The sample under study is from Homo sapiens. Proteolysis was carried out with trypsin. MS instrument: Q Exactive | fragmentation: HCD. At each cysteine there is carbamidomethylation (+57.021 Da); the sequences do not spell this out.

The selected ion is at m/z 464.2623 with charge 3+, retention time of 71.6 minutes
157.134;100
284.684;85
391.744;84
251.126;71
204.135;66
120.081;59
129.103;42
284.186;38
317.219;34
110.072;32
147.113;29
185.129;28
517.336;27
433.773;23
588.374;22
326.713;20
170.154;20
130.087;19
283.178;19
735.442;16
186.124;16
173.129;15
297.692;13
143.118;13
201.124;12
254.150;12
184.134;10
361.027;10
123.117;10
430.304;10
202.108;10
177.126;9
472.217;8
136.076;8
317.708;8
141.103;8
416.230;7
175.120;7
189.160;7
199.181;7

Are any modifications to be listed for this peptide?
Yes, record a diglycine remnant of ubiquitin on K5.

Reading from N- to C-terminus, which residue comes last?
The residue is lysine (K).

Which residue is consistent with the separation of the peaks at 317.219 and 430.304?
The residue mass of leucine or isoleucine (L/I) is 113.084, which matches the gap of 113.085.

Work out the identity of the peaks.
147.113 = y1 | 204.135 = y2 | 317.219 = y3 | 430.304 = y4 | 517.336 = y5 | 588.374 = y6 | 735.442 = y7 | 185.129 = b2 | 129.103 = y1-H2O | 130.087 = y1-NH3 | 186.124 = y2-H2O | 157.134 = a2 | 472.217 = int NDK(+114.04) | 120.081 = imm. F

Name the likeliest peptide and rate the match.
ALNDK(+114.04)FASLIGK (firm, 99%)

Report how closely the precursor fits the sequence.
The m/z calculates to 464.2611, so the error is +2.5 ppm.

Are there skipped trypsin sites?
No missed cleavages.